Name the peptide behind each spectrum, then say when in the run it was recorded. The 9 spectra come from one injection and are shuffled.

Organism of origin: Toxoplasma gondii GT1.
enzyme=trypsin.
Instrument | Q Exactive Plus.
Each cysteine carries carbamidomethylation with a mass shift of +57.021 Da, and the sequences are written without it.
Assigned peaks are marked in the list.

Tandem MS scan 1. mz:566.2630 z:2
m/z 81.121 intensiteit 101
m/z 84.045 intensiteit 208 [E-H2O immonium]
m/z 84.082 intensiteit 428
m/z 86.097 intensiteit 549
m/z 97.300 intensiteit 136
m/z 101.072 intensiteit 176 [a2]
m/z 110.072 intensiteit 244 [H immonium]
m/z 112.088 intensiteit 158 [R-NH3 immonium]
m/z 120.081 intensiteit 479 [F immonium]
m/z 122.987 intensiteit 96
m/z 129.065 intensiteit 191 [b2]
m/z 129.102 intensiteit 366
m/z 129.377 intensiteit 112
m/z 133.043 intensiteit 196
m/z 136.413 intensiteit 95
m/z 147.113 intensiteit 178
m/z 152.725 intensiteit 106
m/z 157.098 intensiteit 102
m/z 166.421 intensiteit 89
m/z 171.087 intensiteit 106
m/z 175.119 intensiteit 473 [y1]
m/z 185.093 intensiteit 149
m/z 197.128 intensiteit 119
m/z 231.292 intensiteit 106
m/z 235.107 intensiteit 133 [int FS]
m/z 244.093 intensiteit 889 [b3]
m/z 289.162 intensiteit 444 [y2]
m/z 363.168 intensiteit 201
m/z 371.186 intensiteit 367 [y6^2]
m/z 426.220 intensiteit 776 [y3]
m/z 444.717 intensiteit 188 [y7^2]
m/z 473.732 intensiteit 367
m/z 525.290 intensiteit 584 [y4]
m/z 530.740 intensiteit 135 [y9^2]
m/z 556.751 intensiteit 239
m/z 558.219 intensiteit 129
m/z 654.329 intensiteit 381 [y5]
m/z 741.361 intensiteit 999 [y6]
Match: AGDFSEVHNR
Confidence in the match: 0.99
Elution time: 18.8 minutes

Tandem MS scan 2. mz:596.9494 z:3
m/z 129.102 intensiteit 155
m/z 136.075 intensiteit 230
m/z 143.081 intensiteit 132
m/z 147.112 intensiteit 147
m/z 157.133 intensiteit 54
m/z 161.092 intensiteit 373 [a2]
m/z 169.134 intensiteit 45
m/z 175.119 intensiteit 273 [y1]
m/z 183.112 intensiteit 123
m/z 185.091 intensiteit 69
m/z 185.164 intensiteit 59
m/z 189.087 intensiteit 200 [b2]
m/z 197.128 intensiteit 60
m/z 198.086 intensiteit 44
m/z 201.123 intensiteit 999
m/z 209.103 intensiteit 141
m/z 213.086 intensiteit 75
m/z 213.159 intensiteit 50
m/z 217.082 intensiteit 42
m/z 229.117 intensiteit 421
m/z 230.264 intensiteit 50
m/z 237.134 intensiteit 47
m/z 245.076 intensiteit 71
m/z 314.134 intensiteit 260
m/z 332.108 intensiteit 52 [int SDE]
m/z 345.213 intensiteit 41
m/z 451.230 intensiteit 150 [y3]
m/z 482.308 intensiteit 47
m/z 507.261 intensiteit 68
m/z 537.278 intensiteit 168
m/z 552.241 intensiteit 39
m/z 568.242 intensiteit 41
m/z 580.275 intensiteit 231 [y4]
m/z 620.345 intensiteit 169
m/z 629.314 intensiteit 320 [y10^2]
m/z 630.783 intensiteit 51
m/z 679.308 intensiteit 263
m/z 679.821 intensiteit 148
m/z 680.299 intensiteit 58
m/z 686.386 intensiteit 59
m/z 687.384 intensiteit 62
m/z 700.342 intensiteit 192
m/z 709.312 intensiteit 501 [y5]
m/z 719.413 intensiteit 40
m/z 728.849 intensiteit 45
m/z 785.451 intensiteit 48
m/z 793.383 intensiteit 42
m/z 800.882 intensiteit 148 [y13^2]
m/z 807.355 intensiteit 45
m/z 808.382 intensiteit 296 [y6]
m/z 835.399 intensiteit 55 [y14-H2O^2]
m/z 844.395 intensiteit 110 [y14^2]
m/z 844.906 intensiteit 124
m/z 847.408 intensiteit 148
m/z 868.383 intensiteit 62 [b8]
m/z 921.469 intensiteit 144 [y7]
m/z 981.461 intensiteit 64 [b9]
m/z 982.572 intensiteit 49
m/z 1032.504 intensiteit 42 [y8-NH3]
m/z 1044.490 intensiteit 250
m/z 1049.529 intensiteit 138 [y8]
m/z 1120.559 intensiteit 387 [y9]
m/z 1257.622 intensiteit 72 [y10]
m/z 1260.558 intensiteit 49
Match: TSDEVHAQLVEEFER
Confidence in the match: 0.99
Elution time: 39.6 minutes

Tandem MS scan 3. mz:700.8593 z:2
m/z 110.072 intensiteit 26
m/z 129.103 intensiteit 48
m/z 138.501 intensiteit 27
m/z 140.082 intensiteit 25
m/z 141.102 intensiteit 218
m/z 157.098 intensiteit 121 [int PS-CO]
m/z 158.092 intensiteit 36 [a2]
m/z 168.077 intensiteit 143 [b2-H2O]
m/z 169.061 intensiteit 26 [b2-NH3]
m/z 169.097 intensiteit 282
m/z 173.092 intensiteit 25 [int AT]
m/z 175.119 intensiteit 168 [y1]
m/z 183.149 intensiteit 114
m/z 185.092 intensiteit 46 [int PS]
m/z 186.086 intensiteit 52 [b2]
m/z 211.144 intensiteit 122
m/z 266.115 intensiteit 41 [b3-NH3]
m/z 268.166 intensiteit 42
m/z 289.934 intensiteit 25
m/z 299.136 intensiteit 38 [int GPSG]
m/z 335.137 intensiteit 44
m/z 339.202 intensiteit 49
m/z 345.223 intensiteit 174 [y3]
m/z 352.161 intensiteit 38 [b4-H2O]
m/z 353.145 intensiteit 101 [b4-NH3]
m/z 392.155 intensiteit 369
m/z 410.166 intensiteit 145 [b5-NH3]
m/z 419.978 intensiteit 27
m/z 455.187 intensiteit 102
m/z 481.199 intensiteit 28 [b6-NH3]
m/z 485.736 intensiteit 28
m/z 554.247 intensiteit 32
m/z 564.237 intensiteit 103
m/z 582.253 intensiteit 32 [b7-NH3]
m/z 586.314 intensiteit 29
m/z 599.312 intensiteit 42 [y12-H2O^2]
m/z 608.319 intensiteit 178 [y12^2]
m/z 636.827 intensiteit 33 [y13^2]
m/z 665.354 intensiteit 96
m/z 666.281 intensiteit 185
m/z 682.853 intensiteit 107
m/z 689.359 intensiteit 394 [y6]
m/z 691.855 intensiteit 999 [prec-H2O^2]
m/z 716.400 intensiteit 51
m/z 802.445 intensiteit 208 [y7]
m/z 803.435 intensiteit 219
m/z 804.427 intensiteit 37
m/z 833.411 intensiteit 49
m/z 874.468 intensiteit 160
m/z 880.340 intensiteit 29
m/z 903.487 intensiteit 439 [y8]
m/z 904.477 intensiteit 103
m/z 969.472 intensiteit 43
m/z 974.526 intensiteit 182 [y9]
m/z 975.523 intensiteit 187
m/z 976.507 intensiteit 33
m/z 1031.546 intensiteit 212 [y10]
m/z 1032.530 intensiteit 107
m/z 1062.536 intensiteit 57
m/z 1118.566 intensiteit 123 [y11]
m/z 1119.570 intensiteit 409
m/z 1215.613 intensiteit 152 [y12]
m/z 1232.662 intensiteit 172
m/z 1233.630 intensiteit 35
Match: QGPSGATISQEGIR
Confidence in the match: 0.99
Probable second peptide in the scan: APLGSTASSNAVAVR, charge 2, m/z 700.88; its peaks: b2 169.097, b4 339.202, y7 716.400, y8 803.435, y9 874.468, y10 975.523, y12 1119.570, y13 1232.662
Elution time: 27.8 minutes

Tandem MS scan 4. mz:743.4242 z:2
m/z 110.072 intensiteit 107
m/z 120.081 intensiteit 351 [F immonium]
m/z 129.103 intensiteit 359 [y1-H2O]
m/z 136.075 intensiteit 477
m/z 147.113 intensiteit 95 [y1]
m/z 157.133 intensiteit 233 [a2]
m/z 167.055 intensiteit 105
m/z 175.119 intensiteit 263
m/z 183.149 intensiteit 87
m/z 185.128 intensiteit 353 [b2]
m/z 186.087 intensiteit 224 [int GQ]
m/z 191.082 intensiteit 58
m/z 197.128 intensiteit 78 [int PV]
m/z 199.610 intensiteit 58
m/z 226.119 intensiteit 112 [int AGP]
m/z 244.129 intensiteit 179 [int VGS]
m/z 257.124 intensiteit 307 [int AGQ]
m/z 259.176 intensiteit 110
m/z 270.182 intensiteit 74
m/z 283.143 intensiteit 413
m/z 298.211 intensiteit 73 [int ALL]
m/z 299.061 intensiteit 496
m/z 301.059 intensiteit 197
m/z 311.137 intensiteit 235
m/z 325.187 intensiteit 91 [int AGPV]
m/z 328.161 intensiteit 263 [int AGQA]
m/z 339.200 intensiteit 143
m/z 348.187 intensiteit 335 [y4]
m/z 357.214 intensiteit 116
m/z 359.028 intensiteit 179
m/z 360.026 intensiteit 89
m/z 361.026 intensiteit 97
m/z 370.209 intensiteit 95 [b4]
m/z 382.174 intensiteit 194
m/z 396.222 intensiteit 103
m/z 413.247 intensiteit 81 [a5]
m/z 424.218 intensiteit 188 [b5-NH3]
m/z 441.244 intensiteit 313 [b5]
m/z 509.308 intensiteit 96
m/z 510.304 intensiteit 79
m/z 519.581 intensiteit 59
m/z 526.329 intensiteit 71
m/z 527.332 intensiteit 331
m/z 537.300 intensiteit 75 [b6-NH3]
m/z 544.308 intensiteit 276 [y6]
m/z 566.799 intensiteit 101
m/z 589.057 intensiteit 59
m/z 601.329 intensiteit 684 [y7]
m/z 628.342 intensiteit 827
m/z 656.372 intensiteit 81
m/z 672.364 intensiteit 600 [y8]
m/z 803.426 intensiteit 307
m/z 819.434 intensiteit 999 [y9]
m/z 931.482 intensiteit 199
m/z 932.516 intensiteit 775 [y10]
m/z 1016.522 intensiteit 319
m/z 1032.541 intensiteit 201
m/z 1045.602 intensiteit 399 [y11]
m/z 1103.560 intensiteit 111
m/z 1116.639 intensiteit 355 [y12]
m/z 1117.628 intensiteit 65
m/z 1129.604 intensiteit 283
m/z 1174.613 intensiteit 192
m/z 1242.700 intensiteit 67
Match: LAGQALLFAGPVGSGK
Confidence in the match: 0.99
Elution time: 45.0 minutes

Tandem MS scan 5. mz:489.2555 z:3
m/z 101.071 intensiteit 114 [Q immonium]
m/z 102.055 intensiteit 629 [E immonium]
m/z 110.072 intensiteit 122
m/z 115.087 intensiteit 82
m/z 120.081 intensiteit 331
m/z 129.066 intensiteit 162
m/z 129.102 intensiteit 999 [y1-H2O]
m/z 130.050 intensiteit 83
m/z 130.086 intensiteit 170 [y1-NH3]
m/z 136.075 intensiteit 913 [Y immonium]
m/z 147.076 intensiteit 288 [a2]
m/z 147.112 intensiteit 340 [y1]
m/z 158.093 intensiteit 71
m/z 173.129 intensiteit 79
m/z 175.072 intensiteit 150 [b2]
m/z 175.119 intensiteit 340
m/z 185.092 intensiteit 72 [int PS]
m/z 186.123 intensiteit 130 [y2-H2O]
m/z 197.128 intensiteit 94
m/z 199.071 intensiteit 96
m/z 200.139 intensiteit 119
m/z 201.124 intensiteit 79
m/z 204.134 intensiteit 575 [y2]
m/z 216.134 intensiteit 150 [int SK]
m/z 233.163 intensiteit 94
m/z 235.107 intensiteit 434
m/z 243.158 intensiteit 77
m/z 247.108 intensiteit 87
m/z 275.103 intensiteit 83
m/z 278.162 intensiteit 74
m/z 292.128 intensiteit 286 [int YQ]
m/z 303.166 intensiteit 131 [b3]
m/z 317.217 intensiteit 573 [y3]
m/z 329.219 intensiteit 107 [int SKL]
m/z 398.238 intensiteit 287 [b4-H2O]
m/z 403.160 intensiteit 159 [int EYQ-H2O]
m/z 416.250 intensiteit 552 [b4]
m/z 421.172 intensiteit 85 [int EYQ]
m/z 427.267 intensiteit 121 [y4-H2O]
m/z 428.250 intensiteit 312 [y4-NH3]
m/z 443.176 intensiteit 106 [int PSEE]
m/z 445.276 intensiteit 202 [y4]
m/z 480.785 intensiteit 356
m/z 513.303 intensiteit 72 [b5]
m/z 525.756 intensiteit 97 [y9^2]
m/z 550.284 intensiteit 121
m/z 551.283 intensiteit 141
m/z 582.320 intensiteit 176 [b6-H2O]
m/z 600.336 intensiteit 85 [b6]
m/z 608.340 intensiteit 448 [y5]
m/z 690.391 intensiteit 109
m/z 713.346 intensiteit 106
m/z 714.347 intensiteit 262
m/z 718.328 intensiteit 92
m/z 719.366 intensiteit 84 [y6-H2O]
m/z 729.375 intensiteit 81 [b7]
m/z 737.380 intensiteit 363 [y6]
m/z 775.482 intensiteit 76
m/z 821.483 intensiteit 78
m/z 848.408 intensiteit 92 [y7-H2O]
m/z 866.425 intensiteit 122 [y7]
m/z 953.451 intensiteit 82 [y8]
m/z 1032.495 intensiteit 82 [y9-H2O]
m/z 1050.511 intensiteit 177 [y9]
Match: SSKLPSEEYQLGK
Confidence in the match: 0.99
Elution time: 29.0 minutes

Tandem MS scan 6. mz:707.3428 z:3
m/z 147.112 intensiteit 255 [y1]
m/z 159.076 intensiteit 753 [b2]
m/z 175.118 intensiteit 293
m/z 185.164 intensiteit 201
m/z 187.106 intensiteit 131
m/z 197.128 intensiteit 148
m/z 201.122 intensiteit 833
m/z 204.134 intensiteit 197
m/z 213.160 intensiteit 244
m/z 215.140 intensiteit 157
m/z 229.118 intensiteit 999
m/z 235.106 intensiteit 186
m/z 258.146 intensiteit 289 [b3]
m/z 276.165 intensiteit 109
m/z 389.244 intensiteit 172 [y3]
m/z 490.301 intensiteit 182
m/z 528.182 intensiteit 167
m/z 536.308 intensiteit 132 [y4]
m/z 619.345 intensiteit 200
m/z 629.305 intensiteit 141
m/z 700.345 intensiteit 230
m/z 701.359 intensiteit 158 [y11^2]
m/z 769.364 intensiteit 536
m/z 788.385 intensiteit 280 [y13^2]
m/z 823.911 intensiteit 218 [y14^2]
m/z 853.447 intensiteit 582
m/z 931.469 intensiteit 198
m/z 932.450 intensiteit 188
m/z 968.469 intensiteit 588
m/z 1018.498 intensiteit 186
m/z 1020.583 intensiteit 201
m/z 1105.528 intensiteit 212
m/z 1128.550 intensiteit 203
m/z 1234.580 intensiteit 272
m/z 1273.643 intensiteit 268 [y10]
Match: SAVTDASSQFEDFKAFLEK
Confidence in the match: 0.99
Elution time: 54.1 minutes

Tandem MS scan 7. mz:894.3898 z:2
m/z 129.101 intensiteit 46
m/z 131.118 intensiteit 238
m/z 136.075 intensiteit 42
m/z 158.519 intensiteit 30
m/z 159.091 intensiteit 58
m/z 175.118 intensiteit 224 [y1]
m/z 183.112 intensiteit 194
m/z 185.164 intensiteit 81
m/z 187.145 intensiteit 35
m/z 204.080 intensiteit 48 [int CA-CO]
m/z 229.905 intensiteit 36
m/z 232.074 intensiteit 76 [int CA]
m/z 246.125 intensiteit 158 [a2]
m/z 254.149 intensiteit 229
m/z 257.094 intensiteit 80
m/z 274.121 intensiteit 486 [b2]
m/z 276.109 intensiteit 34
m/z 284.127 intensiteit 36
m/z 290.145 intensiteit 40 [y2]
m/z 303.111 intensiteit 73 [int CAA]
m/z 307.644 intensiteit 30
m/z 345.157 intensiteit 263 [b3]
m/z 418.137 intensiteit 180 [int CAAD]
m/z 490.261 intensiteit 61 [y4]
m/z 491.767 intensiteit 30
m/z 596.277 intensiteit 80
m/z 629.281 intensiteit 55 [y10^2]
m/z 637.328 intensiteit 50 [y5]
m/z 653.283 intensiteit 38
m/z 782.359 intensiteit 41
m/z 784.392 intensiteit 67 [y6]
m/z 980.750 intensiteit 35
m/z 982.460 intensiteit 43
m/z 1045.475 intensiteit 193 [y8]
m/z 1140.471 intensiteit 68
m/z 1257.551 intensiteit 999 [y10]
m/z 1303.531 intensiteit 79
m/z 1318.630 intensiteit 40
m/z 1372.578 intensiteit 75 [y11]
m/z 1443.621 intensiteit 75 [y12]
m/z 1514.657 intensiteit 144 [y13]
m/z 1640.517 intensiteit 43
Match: LCAADPDCTFFSLDR
Confidence in the match: 0.99
Elution time: 48.1 minutes

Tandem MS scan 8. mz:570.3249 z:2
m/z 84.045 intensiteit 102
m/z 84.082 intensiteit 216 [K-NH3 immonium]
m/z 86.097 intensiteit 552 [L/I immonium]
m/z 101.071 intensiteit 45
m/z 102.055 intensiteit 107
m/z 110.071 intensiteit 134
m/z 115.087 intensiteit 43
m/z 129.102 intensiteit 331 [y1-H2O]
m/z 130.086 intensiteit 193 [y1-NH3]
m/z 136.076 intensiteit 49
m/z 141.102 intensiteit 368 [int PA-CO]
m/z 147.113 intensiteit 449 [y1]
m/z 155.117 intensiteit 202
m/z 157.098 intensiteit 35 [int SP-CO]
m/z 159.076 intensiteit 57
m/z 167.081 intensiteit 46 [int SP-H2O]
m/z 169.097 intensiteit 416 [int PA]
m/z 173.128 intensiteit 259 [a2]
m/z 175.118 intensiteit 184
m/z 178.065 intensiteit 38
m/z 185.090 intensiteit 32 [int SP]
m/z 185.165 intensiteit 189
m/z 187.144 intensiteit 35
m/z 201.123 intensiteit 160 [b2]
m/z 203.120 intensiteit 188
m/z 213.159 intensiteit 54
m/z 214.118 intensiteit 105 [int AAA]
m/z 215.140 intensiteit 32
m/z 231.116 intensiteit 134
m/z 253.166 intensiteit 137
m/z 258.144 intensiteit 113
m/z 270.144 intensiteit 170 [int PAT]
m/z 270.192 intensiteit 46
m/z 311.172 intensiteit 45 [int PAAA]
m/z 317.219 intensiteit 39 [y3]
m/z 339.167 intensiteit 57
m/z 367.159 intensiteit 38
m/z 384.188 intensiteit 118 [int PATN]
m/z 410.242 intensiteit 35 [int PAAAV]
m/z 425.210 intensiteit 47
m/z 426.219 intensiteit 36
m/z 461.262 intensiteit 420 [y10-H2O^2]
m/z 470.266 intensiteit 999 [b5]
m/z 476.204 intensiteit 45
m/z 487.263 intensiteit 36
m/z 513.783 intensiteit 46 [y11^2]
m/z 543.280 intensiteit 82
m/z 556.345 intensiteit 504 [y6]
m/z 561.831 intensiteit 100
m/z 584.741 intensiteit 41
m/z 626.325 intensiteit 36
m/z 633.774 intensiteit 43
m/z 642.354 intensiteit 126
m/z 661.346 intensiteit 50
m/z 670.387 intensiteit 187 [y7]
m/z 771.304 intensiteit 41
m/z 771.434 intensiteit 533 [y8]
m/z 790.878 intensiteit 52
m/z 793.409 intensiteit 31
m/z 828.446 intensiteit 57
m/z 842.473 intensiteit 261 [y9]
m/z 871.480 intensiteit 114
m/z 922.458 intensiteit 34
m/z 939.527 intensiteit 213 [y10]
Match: LSPATNPAAAVK
Confidence in the match: 0.99
Elution time: 26.8 minutes

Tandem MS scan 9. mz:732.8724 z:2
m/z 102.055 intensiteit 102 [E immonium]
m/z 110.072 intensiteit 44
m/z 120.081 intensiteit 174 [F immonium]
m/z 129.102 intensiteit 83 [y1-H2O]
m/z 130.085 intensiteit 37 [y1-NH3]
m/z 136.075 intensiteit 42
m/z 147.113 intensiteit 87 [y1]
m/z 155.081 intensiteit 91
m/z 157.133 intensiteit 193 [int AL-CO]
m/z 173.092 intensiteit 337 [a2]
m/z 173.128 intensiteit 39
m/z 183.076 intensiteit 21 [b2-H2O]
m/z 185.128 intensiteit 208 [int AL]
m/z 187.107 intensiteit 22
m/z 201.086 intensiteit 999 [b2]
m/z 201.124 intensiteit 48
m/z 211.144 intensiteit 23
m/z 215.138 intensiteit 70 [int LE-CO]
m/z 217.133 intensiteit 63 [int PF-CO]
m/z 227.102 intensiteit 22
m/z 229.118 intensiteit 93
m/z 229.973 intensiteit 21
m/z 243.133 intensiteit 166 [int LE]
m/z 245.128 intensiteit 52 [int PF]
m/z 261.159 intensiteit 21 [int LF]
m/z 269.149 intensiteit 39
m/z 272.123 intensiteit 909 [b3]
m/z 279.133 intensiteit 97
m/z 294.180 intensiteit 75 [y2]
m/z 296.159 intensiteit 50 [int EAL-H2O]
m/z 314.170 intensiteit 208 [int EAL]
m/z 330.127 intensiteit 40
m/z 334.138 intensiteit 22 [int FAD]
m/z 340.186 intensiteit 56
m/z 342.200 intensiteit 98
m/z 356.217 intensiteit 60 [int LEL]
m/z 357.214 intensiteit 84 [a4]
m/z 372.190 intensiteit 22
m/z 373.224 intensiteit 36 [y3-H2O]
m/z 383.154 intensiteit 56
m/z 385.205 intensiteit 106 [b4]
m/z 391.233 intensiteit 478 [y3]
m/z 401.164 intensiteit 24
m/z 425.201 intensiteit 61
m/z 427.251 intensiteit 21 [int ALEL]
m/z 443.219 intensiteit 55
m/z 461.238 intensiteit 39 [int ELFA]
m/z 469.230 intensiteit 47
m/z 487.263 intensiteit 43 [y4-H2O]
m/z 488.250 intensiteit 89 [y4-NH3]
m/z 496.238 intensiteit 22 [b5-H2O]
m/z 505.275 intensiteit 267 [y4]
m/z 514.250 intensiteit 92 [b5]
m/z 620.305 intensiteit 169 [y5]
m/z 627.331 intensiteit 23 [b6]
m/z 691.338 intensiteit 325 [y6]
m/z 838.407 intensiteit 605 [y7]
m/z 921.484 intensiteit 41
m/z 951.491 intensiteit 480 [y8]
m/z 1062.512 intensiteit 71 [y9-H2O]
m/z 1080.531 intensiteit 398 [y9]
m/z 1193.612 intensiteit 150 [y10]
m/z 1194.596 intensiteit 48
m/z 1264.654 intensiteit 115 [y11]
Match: AEALELFADNPFK
Confidence in the match: 0.99
Elution time: 53.9 minutes